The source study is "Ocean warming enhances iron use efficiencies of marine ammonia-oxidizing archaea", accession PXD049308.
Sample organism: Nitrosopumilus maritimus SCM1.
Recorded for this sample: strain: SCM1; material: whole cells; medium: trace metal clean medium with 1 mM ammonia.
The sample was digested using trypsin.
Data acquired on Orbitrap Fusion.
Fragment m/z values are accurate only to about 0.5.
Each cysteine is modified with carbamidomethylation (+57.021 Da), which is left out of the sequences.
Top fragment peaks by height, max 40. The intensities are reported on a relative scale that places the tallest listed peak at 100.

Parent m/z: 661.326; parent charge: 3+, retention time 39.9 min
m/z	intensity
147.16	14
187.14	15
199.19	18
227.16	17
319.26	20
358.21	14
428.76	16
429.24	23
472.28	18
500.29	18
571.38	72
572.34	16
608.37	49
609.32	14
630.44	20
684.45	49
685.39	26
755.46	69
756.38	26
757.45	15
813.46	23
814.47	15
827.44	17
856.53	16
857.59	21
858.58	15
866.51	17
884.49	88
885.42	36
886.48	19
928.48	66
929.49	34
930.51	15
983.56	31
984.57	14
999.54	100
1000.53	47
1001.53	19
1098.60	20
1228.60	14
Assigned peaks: 147.16 is y1, 319.26 is y3, 608.37 is y6, 755.46 is y7, 884.49 is y8, 983.56 is y9, 472.28 is b4, 571.38 is b5, 684.45 is b6, 813.46 is b7, 928.48 is b8, 999.54 is b9, 500.29 is b9++, 1098.60 is b10, 866.51 is y8-H2O, 572.34 is b5 isotope, 609.32 is y6 isotope, 685.39 is b6 isotope, 756.38 is y7 isotope, 814.47 is b7 isotope, 885.42 is y8 isotope, 929.49 is b8 isotope, 984.57 is y9 isotope, 1000.53 is b9 isotope
Possible sequences:
1) RADEVLEDAVEFGTMTAK (prob. 0.99)
Modifications: none | Formula: C84H136N22O31S | Calculated monoisotopic mass: 1980.9463 Da | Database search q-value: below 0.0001 | From protein: SHOCT domain-containing protein (Nmar_1021, A9A3I5) | Residues: 27-44 | Organism: Nitrosopumilus maritimus